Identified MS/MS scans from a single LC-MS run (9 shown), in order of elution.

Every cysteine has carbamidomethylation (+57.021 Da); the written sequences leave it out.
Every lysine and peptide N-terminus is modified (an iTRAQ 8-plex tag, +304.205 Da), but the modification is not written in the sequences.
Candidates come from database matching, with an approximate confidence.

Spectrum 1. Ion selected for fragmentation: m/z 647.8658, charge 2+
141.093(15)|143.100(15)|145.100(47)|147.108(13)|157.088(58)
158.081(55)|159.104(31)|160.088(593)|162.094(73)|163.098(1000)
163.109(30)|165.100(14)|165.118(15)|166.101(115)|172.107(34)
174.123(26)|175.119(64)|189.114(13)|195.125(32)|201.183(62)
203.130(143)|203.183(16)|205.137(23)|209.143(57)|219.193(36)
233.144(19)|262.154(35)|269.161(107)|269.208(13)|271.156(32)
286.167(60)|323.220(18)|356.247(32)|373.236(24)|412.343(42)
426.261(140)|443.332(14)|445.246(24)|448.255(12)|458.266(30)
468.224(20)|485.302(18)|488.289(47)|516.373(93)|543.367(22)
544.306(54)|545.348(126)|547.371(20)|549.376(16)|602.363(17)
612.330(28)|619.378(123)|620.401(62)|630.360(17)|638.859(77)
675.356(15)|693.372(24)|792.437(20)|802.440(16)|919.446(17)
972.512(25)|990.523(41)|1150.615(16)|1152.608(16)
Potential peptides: {"STAEVIQSR": "90%"}
Calculated mass: 1293.7195 Da
Organism: Microcystis aeruginosa
Measured neutral mass: 1293.717 Da
Annotated peaks: 175.119 is y1; 262.154 is y2; 602.363 is y5; 638.859 is prec-H2O²⁺; 675.356 is b4-H2O; 693.372 is b4; 792.437 is b5; 802.440 is y7

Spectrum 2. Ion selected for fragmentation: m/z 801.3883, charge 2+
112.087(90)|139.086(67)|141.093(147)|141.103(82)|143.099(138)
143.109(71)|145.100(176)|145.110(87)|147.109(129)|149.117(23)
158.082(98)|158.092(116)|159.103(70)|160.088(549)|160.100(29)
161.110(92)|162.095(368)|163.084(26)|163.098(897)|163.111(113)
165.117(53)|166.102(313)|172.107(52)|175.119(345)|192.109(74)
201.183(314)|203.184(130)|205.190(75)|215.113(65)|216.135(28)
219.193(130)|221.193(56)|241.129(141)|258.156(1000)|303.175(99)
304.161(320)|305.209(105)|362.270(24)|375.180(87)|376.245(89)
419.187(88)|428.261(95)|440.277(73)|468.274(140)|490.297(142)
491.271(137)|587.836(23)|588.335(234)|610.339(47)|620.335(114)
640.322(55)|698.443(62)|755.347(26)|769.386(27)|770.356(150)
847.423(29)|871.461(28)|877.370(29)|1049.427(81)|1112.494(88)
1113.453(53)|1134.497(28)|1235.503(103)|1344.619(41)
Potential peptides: {"YGDDGNADITTR": "90%"}
Calculated mass: 1600.7636 Da
Organism: Microcystis aeruginosa
Measured neutral mass: 1600.762 Da
Annotated peaks: 112.087 is Imm-R-NH3; 158.092 is y1-NH3; 175.119 is y1; 258.156 is y2-H2O; 305.209 is cleaved tag; 440.277 is a1; 468.274 is b1; 490.297 is y4; 640.322 is b3; 755.347 is b4; 847.423 is y8; 1134.497 is y11

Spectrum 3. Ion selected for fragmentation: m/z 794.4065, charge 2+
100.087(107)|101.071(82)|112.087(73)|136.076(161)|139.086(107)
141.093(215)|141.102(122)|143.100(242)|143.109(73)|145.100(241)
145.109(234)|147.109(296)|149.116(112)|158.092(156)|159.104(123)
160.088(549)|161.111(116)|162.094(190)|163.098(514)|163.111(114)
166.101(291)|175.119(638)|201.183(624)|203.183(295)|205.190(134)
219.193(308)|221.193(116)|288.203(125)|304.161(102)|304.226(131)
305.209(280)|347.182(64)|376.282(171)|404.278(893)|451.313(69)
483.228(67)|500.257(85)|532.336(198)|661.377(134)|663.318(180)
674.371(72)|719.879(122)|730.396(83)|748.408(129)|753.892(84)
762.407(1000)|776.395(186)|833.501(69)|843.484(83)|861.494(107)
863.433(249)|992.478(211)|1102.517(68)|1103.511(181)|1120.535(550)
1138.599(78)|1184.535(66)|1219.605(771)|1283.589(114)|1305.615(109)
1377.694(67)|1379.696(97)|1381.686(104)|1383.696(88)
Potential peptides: {"VQESIYNQM[+15.9949]R": "99%"}
Calculated mass: 1586.8029 Da
Organism: Microcystis aeruginosa
Measured neutral mass: 1586.798 Da
Annotated peaks: 101.071 is Imm-Q; 112.087 is Imm-R-NH3; 136.076 is Imm-Y; 158.092 is y1-NH3; 175.119 is y1; 305.209 is cleaved tag; 376.282 is a1; 404.278 is b1; 500.257 is y4-CH4SO; 532.336 is b2; 661.377 is b3; 663.318 is y5-CH4SO; 730.396 is b4-H2O; 748.408 is b4; 762.407 is prec-CH4SO²⁺; 776.395 is y6-CH4SO; 833.501 is a5; 843.484 is b5-H2O; 861.494 is b5; 863.433 is y7-CH4SO; 992.478 is y8-CH4SO; 1120.535 is y9-CH4SO; 1138.599 is b7; 1184.535 is y9

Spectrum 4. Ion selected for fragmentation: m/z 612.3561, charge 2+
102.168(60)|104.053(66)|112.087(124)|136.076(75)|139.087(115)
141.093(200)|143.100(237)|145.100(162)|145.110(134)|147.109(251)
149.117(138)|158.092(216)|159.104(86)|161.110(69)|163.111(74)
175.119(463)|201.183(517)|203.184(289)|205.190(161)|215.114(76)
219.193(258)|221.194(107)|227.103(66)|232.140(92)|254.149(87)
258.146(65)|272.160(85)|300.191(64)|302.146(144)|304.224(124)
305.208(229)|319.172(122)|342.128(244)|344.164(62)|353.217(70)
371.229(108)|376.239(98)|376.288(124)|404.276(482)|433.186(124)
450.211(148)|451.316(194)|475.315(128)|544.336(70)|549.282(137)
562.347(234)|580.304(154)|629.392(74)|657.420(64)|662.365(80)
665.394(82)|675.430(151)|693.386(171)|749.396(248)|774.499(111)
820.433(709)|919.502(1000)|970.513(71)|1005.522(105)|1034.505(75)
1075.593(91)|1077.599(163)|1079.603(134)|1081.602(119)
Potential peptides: {"VASLVMSGR": "99%"}
Calculated mass: 1222.7010 Da
Organism: Microcystis aeruginosa
Measured neutral mass: 1222.698 Da
Annotated peaks: 104.053 is Imm-M; 112.087 is Imm-R-NH3; 158.092 is y1-NH3; 175.119 is y1; 215.114 is y2-NH3; 232.140 is y2; 254.149 is ASL-H2O internal; 272.160 is ASL internal; 300.191 is SLV internal; 302.146 is y3-NH3; 319.172 is y3; 371.229 is ASLV internal; 376.288 is a1; 404.276 is b1; 433.186 is y4-NH3; 450.211 is y4; 475.315 is b2; 544.336 is b3-H2O; 549.282 is y5; 562.347 is b3; 657.420 is b4-H2O; 662.365 is y6; 675.430 is b4; 749.396 is y7; 774.499 is b5; 820.433 is y8

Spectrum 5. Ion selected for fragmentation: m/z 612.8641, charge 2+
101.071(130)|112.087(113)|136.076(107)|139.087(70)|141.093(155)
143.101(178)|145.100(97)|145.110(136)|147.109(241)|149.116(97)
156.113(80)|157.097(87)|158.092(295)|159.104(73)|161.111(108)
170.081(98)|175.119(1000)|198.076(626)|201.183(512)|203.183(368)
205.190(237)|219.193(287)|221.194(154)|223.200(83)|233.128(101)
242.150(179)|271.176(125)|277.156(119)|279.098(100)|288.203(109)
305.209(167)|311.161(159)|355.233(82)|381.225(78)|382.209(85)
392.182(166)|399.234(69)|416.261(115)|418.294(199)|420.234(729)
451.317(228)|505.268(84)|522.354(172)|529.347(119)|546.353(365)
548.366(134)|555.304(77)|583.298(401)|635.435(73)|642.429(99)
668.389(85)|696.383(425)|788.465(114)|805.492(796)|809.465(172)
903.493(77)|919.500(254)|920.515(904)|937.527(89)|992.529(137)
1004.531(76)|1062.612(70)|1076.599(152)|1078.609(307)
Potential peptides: {"DYLLQLR": "99%"}
Calculated mass: 1223.7181 Da
Organism: Microcystis aeruginosa
Measured neutral mass: 1223.714 Da
Annotated peaks: 101.071 is Imm-Q; 112.087 is Imm-R-NH3; 136.076 is Imm-Y; 158.092 is y1-NH3; 175.119 is y1; 242.150 is LQ internal; 271.176 is y2-NH3; 277.156 is YL internal; 288.203 is y2; 305.209 is cleaved tag; 355.233 is LLQ internal; 399.234 is y3-NH3; 416.261 is y3; 420.234 is b1; 529.347 is y4; 555.304 is a2; 583.298 is b2; 642.429 is y5; 668.389 is a3; 696.383 is b3; 788.465 is y6-NH3; 805.492 is y6; 809.465 is b4; 920.515 is b5-NH3; 937.527 is b5

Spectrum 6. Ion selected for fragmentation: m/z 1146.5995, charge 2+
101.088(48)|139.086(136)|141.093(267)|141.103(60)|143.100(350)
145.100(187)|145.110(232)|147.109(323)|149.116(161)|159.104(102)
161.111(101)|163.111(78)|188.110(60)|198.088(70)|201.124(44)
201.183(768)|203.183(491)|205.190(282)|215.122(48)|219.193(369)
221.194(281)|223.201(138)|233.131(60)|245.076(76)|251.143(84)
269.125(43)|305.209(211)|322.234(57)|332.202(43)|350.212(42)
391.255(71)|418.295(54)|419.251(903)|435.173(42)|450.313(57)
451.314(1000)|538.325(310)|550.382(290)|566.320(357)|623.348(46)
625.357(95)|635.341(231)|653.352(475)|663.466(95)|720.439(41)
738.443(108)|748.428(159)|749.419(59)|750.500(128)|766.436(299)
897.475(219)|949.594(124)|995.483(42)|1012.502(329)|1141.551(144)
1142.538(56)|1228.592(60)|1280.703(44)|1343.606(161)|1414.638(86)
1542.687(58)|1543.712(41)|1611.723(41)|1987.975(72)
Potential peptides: {"NFSIMDESDAQSLVK": "99%"}
Calculated mass: 2291.1929 Da
Organism: Microcystis aeruginosa
Measured neutral mass: 2291.184 Da
Annotated peaks: 201.124 is SI internal; 245.076 is DE internal; 305.209 is cleaved tag; 391.255 is a1; 419.251 is b1; 451.314 is y1; 538.325 is a2; 550.382 is y2; 566.320 is b2; 625.357 is a3; 635.341 is b3-H2O; 653.352 is b3; 663.466 is y3; 738.443 is a4; 748.428 is b4-H2O; 749.419 is b4-NH3; 750.500 is y4; 766.436 is b4; 897.475 is b5; 949.594 is y6; 995.483 is b6-NH3; 1012.502 is b6; 1141.551 is b7; 1280.703 is y9; 1343.606 is b9; 1414.638 is b10; 1542.687 is b11; 1611.723 is b12-H2O

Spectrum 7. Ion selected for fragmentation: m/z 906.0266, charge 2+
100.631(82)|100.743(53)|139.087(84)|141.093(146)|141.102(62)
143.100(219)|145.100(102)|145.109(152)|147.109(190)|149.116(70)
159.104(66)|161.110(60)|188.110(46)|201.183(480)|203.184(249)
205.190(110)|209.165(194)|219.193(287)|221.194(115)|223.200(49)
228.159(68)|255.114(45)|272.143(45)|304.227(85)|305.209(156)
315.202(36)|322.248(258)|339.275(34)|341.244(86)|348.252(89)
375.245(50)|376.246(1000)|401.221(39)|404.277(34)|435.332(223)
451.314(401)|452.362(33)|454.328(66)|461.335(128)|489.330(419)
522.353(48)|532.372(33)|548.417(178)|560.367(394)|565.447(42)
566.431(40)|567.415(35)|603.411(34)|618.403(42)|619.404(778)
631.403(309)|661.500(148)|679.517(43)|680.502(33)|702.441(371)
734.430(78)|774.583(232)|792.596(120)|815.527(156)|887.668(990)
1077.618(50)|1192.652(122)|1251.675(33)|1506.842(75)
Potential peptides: {"VNLAGEMIDIK": "90%"}
Calculated mass: 1810.0484 Da
Organism: Microcystis aeruginosa
Measured neutral mass: 1810.039 Da
Annotated peaks: 404.277 is b1; 451.314 is y1; 603.411 is a3; 631.403 is b3; 702.441 is b4

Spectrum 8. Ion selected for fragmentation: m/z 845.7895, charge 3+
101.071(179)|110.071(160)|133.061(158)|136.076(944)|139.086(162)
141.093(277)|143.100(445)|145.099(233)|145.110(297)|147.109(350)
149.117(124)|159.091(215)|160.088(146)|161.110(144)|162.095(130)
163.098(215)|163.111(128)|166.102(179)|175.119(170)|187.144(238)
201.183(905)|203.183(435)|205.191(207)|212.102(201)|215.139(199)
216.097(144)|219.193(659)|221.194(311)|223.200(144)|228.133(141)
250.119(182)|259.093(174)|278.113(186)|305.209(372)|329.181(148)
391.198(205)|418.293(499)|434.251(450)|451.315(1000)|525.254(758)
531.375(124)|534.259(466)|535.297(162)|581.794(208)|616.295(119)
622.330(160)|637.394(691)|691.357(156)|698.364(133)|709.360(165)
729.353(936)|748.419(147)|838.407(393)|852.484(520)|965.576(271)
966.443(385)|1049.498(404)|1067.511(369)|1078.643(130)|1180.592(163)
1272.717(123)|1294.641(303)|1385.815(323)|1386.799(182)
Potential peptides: {"ETSSEQTLNYLISQWK": "99%"}
Calculated mass: 2534.3478 Da
Organism: Microcystis aeruginosa
Measured neutral mass: 2534.347 Da
Annotated peaks: 101.071 is Imm-Q; 136.076 is Imm-Y; 159.091 is Imm-W; 305.209 is cleaved tag; 329.181 is TLN internal; 391.198 is LNY internal; 434.251 is b1; 451.315 is y1; 535.297 is b2; 622.330 is b3; 637.394 is y2; 691.357 is b4-H2O; 709.360 is b4; 748.419 is y3-NH3; 838.407 is b5; 852.484 is y4; 965.576 is y5; 1049.498 is b7-H2O; 1067.511 is b7; 1078.643 is y6; 1180.592 is b8; 1294.641 is b9

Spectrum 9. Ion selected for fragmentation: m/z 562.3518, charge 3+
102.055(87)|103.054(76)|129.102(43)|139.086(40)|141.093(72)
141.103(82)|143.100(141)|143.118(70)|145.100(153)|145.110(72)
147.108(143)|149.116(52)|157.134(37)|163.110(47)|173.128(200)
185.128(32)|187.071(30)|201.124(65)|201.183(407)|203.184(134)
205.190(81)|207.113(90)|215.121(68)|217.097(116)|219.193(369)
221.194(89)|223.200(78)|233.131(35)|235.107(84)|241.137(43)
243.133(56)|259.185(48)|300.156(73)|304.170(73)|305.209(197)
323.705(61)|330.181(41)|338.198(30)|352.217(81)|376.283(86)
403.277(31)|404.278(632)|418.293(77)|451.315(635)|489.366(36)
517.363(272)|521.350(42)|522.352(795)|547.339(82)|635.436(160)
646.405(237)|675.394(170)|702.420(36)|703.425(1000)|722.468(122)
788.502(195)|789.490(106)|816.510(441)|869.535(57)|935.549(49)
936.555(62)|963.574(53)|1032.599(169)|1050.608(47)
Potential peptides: {"VLEGIFSLAK": "99%"}
Calculated mass: 1684.0385 Da
Organism: Microcystis aeruginosa
Measured neutral mass: 1684.034 Da
Annotated peaks: 102.055 is Imm-E; 157.134 is LA-CO internal; 173.128 is SL-CO internal; 185.128 is LA internal; 187.071 is EG internal; 201.124 is SL internal; 207.113 is FS-CO internal; 217.097 is FS-H2O internal; 235.107 is FS internal; 243.133 is LE internal; 300.156 is LEG internal; 305.209 is cleaved tag; 376.283 is a1; 404.278 is b1; 451.315 is y1; 489.366 is a2; 517.363 is b2; 522.352 is y2; 635.436 is y3; 646.405 is b3; 703.425 is b4; 722.468 is y4; 816.510 is b5; 869.535 is y5; 963.574 is b6; 1032.599 is b7-H2O; 1050.608 is b7

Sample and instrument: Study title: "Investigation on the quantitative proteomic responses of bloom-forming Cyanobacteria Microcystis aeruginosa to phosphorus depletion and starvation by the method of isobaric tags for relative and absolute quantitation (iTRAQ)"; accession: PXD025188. The biological material was derived from Microcystis aeruginosa. Cells ground in liquid nitrogen, TCA/acetone precipitation, SDT lysis, FASP trypsin digestion, 8-plex iTRAQ labelling, pooled, SCX fractionation into 15 fractions, C18 nanoLC-MS/MS (60 min) on Q Exactive, positive mode, top-10 HCD. The sample: strain: FACHB-905; material: cells; medium: BG-11 with varied phosphorus; time: 7 days; mixed conditions: phosphorus 5.4 mg/L (2 replicates), 0.054 mg/L (3 replicates), 0 mg/L (3 replicates); fraction: SCX fraction 5. The sample was digested using trypsin. Tandem mass spectra were obtained on Q Exactive HF by means of HCD fragmentation.